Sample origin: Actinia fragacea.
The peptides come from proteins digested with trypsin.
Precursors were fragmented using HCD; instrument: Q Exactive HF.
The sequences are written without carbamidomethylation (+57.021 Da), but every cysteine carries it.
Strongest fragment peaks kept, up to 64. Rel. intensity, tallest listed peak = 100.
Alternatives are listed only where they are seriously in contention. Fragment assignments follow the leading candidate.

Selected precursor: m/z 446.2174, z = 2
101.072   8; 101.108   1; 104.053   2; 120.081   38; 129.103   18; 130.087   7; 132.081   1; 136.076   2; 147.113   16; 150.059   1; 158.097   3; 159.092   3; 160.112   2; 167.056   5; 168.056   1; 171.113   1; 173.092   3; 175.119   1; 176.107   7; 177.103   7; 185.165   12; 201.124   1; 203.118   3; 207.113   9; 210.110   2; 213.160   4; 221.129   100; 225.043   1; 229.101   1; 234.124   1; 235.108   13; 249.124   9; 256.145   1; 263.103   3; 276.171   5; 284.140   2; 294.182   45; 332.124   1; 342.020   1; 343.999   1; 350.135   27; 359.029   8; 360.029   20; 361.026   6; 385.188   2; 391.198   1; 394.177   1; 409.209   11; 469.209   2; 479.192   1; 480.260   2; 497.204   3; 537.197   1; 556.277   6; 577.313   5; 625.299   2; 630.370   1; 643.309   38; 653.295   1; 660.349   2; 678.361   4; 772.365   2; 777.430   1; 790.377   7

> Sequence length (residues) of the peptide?
The peptide is 7 residues long.

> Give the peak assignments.
147.113 y1 +K | 294.182 y2 +F | 409.209 y3 +D | 556.277 y4 +F | 643.309 y5 +S | 790.377 y6 +F | 249.124 b2 +TF | 129.103 y1-H2O | 130.087 y1-NH3 | 276.171 y2-H2O | 391.198 y3-H2O | 625.299 y5-H2O | 772.365 y6-H2O | 221.129 a2 | 207.113 internal FS-CO | 235.108 internal FS | 263.103 internal FD | 332.124 internal SFD-H2O | 350.135 internal SFD | 497.204 internal FSFD | 101.108 imm K | 120.081 imm F

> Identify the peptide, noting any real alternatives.
TFSFDFK
Estimated confidence: very strong

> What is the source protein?
Biliverdin reductase A-like (LOC116290024, A0A6P8HCP8, Actinia tenebrosa), residues 226 to 232.

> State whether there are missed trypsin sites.
No site was missed.

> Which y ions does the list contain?
y1, y2, y3, y4, y5 and y6.

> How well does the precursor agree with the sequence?
Since the calculated m/z is 446.2160, the error works out to +3.2 ppm.